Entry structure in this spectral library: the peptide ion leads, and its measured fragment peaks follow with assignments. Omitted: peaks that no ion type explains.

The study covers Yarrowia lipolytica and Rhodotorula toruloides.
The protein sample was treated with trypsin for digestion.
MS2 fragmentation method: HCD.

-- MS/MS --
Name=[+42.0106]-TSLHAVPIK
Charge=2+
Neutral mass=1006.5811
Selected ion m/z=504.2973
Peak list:
(110.071,242) (H immonium)
(129.102,274) (y1-H2O)
(130.086,215) (y1-NH3)
(144.065,39) (b1)
(147.113,490) (y1)
(183.149,83) (int PI-CO)
(209.103,42) (int HA)
(211.144,42) (int PI)
(213.087,238) (b2-H2O)
(260.196,64) (y2)
(308.170,101) (int HAV)
(326.174,73) (b6^2)
(332.711,316) (y6^2)
(357.250,512) (y3)
(374.704,53) (b7^2)
(389.253,123) (y7^2)
(432.770,241) (y8^2)
(456.319,115) (y4)
(481.241,273) (b4)
(495.293,205) (p-H2O^2)
(527.356,247) (y5)
(534.270,49) (b5-H2O)
(552.279,505) (b5)
(623.353,40) (a6)
(633.335,68) (b6-H2O)
(651.347,999) (b6)
(664.416,370) (y6)
(748.400,83) (b7)
(861.483,232) (b8)
(864.530,97) (y8)
Probability: 99%

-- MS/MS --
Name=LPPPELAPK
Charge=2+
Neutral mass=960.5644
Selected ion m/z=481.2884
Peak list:
(129.101,17) (y1-H2O)
(147.112,20) (y1)
(157.132,18) (int LA-CO)
(183.148,304) (a2)
(185.127,15) (int LA)
(195.112,17) (int PP)
(211.143,198) (b2)
(226.154,12) (y2-H2O)
(244.164,56) (y2)
(308.197,10) (b3)
(315.202,13) (y3)
(324.154,16) (int PPE)
(327.694,23) (y6^2)
(340.186,10) (int PEL)
(376.220,309) (y7^2)
(411.224,18) (int PELA)
(424.747,678) (y8^2)
(428.286,18) (y4)
(437.239,26) (int PPEL)
(508.276,155) (int PPELA)
(557.328,10) (y5)
(605.328,37) (int PPPELA)
(654.381,147) (y6)
(718.417,11) (b7)
(733.421,23) (y7-H2O)
(751.434,999) (y7)
(848.485,69) (y8)
Probability: 99%

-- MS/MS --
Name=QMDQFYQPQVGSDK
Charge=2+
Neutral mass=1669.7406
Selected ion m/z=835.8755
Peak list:
(129.102,26) (y1-H2O)
(130.086,21) (y1-NH3)
(136.075,21) (Y immonium)
(147.112,42) (y1)
(226.118,79) (int QP)
(232.111,90) (a2)
(243.079,55) (b2-NH3)
(244.092,124) (int DQ)
(260.105,45) (b2)
(262.139,26) (y2)
(292.130,34) (int YQ)
(325.187,60) (int PQV)
(349.173,41) (y3)
(357.122,60) (b3-H2O)
(358.106,97) (b3-NH3)
(375.132,141) (b3)
(388.181,34) (y4-H2O)
(391.160,31) (int DQF)
(406.193,224) (y4)
(439.195,30) (int QFY)
(485.183,48) (b4-H2O)
(486.165,222) (b4-NH3)
(503.194,25) (b4)
(505.261,128) (y5)
(584.270,60) (int PQVGSD)
(632.249,50) (b5-H2O)
(633.232,188) (b5-NH3)
(650.257,51) (b5)
(712.356,53) (y7-H2O)
(730.372,999) (y7)
(795.313,23) (b6-H2O)
(813.324,28) (b6)
(826.870,442) (p-H2O^2)
(840.417,90) (y8-H2O)
(841.404,180) (y8-NH3)
(858.428,123) (y8)
(923.368,120) (b7-H2O)
(941.385,21) (b7)
(1021.491,375) (y9)
(1148.487,29) (b9-H2O)
(1168.562,208) (y10)
(1279.594,42) (y11-NH3)
(1296.608,60) (y11)
(1411.644,178) (y12)
Probability: 99%

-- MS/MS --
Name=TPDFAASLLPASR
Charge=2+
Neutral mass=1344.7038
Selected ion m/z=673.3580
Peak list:
(120.080,37) (F immonium)
(171.111,132) (a2)
(175.118,34) (y1)
(199.107,86) (b2)
(213.086,136) (int PD)
(235.107,59) (int DF-CO)
(262.149,43) (y2)
(263.101,55) (int DF)
(296.124,54) (b3-H2O)
(314.134,272) (b3)
(334.137,46) (int DFA)
(360.155,125) (int PDF)
(430.240,636) (y4)
(431.192,60) (int PDFA)
(433.207,161) (a4)
(443.194,29) (b4-H2O)
(461.202,192) (b4)
(502.227,68) (int PDFAA)
(504.240,68) (a5)
(514.229,103) (b5-H2O)
(532.239,200) (b5)
(543.324,362) (y5)
(585.265,99) (b6-H2O)
(603.277,124) (b6)
(622.833,250) (y12^2)
(656.409,271) (y6)
(664.355,174) (p-H2O^2)
(690.302,51) (b7)
(743.440,690) (y7)
(785.384,61) (b8-H2O)
(803.389,53) (b8)
(814.477,999) (y8)
(885.515,836) (y9)
(898.466,61) (b9-H2O)
(916.471,95) (b9)
(1032.583,281) (y10)
(1147.608,309) (y11)
Probability: 99%